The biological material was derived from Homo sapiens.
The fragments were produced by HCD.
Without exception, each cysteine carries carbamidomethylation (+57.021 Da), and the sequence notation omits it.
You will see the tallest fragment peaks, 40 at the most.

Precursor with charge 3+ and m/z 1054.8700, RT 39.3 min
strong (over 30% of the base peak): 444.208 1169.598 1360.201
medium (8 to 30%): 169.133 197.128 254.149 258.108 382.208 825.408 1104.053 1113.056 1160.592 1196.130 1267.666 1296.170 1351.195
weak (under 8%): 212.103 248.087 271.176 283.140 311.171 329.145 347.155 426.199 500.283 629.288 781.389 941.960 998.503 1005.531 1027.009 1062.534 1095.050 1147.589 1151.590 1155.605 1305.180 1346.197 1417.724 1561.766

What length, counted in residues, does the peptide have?
The peptide is 34 residues long.

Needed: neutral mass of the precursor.
That works out to 3161.588 Da: (m/z − 1.00728) × 3.

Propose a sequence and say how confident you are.
EGAAPGAARPTAPNAQTPSHLGATLPVGQPVGGD
Est. probability: 99%

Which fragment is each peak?
444.208 y5; 1360.201 b29²⁺; 1169.598 b25²⁺; 825.408 y9; 169.133 internal PV-CO; 1160.592 b25-H2O²⁺; 197.128 internal PV; 382.208 internal PVGQ; 1267.666 b27²⁺; 1104.053 b24-H2O²⁺; 254.149 internal PVG; 1113.056 b24²⁺; 258.108 b3; 1296.170 b28²⁺; 1351.195 b29-H2O²⁺; 998.503 b21²⁺; 1147.589 b13; 1062.534 b23²⁺; 1305.180 y27²⁺; 1561.766 b17; 311.171 internal PVGG; 629.288 y7; 283.140 internal APN; 329.145 b4; 212.103 internal PN; 248.087 y3; 941.960 b20²⁺; 781.389 b9; 426.199 b5; 347.155 y4; 1027.009 b22²⁺

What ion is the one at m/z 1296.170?
m/z 1296.170: b28²⁺, the first 28 residues (EGAAPGAARPTAPNAQTPSHLGATLPVG), charge 2+.